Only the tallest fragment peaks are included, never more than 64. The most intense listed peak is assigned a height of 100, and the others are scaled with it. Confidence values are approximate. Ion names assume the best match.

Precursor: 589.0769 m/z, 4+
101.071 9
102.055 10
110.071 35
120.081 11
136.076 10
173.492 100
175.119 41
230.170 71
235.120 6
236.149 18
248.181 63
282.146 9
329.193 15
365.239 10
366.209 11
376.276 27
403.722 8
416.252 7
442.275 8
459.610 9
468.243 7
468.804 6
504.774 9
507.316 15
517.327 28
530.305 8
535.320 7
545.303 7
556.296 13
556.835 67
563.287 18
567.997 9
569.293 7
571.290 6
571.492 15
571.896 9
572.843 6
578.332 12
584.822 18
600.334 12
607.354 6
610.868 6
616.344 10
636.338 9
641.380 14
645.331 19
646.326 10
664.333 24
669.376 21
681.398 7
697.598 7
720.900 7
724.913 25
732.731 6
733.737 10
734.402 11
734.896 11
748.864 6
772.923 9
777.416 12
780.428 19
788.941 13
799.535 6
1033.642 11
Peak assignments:
  101.071 imm Q
  102.055 imm E
  110.071 imm H
  175.119 y1
  230.170 whole tag
  329.193 y3
  416.252 b1
  442.275 y4
  468.804 y6(2+)
  517.327 y7(2+)
  563.287 b2
  572.843 y8-NH3(2+)
  584.822 p-NH3(4+)
  600.334 b3-CH4SO
  636.338 a3
  646.326 b3-H2O
  664.333 b3
  681.398 y10(2+)
  724.913 y11(2+)
  777.416 b4
  780.428 y12-NH3(2+)
  788.941 y12(2+)
  799.535 y5
  1033.642 y7
Interpretation: (tmt)-WM(ox)TIQSAEQPHK(tmt)IPGR
Est. probability: 99%
Formula: C99[13C]8H171N27[15N]2O28S
Species: Sus scrofa

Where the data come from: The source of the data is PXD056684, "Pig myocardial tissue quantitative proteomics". Sampled organism(s): Sus scrofa domesticus. Sample conditions: strain: Large White; material: myocardial tissue. The proteins were cleaved with trypsin. The fragmentation method was HCD, and the measurements were made on Orbitrap Fusion.